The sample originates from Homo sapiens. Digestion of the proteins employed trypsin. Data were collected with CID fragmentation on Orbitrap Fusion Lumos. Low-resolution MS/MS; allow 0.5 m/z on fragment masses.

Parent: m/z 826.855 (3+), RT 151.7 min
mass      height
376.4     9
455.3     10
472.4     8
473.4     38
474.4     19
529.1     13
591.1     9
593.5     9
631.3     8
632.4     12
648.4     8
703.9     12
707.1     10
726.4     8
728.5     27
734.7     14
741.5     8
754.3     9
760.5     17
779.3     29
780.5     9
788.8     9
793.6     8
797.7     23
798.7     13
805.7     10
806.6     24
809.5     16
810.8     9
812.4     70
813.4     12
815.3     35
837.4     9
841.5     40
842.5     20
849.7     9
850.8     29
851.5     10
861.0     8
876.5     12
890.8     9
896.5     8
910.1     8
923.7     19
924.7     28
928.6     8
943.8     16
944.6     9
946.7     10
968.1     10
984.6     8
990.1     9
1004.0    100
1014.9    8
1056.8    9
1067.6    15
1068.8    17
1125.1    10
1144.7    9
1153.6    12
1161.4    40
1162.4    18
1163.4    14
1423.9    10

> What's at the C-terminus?
The residue is lysine (K).

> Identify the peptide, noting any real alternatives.
(tmt)-LQEQLPELLEIIK(tmt)PK(tmt)
Assignment confidence: near certain

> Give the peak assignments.
y1 +K(tmt) (376.4), y2 +P (473.4), y4 +IK(tmt) (943.8), y4++ (472.4), y5 +I (1056.8), y5++ (529.1), y6++ +E (593.5), y14++ (1068.8), b4 (728.5), b5 +L (841.5), b7 +PE (1067.6), b8++ +L (591.1), b13++ (1004.0), b5 isotope (842.5), y4 isotope (944.6)